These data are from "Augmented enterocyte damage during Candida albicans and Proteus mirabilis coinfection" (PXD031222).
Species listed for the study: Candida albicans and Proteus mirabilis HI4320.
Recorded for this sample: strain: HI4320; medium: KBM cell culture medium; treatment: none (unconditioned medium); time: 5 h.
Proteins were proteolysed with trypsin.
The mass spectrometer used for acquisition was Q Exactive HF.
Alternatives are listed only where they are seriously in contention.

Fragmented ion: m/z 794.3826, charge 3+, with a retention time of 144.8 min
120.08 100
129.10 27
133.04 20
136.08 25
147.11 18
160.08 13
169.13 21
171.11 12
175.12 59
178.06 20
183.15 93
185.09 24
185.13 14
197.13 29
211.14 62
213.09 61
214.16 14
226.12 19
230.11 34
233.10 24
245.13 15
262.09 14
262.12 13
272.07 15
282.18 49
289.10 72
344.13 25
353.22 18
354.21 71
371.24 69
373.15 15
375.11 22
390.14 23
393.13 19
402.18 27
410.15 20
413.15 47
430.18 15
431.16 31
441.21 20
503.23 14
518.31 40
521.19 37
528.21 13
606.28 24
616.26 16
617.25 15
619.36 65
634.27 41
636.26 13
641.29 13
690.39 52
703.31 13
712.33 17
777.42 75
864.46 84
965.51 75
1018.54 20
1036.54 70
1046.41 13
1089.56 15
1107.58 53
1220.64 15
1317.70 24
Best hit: MTC[Carbamidomethyl]QLPDMSPIAATSSATFPVR
Est. probability: 0.50
Other candidates: MTC[Carbamidomethyl]QIPDMSPIAATSSATFPVR (0.50)
Annotation for the first candidate:
120.08 Imm-F
133.04 Imm-C(cam)
169.13 int(PV-28)
175.12 y1
183.15 int(LP-28)
185.09 int(SP)
185.13 int(IA)
197.13 int(PV)
211.14 int(LP)
213.09 int(PD)
233.10 b2
245.13 int(FP)
262.09 int(TC[Carbamidomethyl])
282.18 int(PIA)
289.10 int(C[Carbamidomethyl]Q)
344.13 int(PDM)
353.22 int(PIAA)
354.21 y3-17
371.24 y3
375.11 b3-18
390.14 int(TC[Carbamidomethyl]Q)
393.13 b3
402.18 int(C[Carbamidomethyl]QL)
431.16 int(PDMS)
503.23 int(TC[Carbamidomethyl]QL)
518.31 y4
521.19 b4
528.21 int(PDMSP)
606.28 a5
616.26 b5-18
617.25 b5-17
619.36 y5
634.27 b5
690.39 y6
777.42 y7
864.46 y8
965.51 y9
1018.54 y10-18
1036.54 y10
1046.41 b9-18
1089.56 y11-18
1107.58 y11